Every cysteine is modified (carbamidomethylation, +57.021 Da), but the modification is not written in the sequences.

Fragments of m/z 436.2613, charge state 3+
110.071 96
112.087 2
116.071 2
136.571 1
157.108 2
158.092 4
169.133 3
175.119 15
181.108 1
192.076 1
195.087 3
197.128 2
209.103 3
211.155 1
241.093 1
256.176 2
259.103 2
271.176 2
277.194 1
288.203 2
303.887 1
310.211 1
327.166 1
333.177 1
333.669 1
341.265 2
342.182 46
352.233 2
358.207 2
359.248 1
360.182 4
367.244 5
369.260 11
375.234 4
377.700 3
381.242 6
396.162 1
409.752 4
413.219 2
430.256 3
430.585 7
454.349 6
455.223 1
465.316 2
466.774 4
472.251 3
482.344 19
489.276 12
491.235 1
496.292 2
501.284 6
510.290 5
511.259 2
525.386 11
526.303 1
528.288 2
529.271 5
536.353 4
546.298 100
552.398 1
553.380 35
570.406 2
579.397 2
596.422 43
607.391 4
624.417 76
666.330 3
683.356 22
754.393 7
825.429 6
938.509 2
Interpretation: RVLIAAHGNSLR, probability 0.99
Elemental formula: C56H99N21O15 | Calculated mass: 1305.7630 Da | Precursor error: -0.7 ppm | Precursor neutral mass: 1305.762 Da
Ion assignments: [(175.12, "y1"), (288.20, "y2"), (375.23, "y3"), (489.28, "y4"), (546.30, "y5"), (683.36, "y6"), (342.18, "y6²⁺"), (754.39, "y7"), (377.70, "y7²⁺"), (825.43, "y8"), (413.22, "y8²⁺"), (938.51, "y9"), (526.30, "y10²⁺"), (256.18, "b2"), (369.26, "b3"), (482.34, "b4"), (553.38, "b5"), (277.19, "b5²⁺"), (624.42, "b6"), (381.24, "b7²⁺"), (409.75, "b8²⁺"), (466.77, "b9²⁺"), (510.29, "b10²⁺"), (157.11, "y1-H2O"), (158.09, "y1-NH3"), (271.18, "y2-NH3"), (358.21, "y3-NH3"), (472.25, "y4-NH3"), (528.29, "y5-H2O"), (529.27, "y5-NH3"), (666.33, "y6-NH3"), (333.18, "y6-H2O²⁺"), (333.67, "y6-NH3²⁺"), (352.23, "b3-NH3"), (465.32, "b4-NH3"), (536.35, "b5-NH3"), (607.39, "b6-NH3"), (501.28, "b10-H2O²⁺"), (341.27, "a3"), (454.35, "a4"), (525.39, "a5"), (596.42, "a6"), (430.26, "p-H2O³⁺"), (430.59, "p-NH3³⁺"), (181.11, "internal-AH-CO"), (195.09, "internal-HG"), (209.10, "internal-AH"), (241.09, "internal-GNS-H2O"), (259.10, "internal-GNS"), (396.16, "internal-HGNS"), (110.07, "imm(H)"), (112.09, "imm(R-NH3)")]

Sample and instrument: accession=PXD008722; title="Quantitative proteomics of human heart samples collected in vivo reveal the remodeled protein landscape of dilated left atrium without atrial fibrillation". organism=Homo sapiens. Conditions of this sample: material: right atrium biopsy; clinical group: mitral valve regurgitation; fraction: 11. The protein sample was treated with trypsin for digestion. Instrument: Q Exactive, HCD.